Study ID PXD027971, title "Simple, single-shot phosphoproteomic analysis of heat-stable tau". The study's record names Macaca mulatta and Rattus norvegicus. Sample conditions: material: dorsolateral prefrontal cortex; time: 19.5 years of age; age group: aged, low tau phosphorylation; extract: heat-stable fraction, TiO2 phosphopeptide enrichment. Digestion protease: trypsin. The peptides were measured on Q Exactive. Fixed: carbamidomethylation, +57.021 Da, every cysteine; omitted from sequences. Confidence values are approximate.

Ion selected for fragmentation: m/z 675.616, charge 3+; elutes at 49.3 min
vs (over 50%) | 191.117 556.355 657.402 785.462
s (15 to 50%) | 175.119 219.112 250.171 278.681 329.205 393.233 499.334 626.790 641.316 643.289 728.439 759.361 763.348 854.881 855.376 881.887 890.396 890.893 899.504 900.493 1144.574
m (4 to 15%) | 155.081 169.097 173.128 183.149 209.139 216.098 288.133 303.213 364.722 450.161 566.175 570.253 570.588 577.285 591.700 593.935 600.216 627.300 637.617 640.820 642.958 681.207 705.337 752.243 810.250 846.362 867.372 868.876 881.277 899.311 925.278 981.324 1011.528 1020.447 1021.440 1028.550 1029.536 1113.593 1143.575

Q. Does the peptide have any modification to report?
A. Yes. On the peptide: phosphorylation on S3.

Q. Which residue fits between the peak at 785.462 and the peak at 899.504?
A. Between the peaks lies a gap of 114.042, matching asparagine (N), for which the residue mass is 114.043.

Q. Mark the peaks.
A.
  175.119 y1
  303.213 y2
  499.334 y4
  250.171 y4++
  556.355 y5
  278.681 y5++
  657.402 y6
  329.205 y6++
  728.439 y7
  364.722 y7++
  785.462 y8
  393.233 y8++
  899.504 y9
  1028.550 y10
  1143.575 y11
  640.820 y12++
  705.337 y13++
  219.112 b2
  1011.528 y10-NH3
  854.881 y16-H3PO4++
  890.396 y17-H3PO4++
  288.133 b3-H3PO4
  899.311 b8-H3PO4
  450.161 b8-H3PO4++
  600.216 b11-H3PO4++
  191.117 a2
  642.958 prec-H3PO4+++
  155.081 int. GP
  643.289 prec-H3PO4+++ 13C
  855.376 y16-H3PO4++ 13C
  890.893 y17-H3PO4++ 13C
  1144.574 y11 13C

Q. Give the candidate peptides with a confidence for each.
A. FAS(+79.97)DDEHDENGATGPVKR
Estimated confidence: 99%
Lower-ranked matches: none

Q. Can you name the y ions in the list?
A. y1, y2, y4, y5, y6, y7, y8, y9, y10, y11, y12 and y13.

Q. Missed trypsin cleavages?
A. The chain stayed uncut after K17, which makes 1.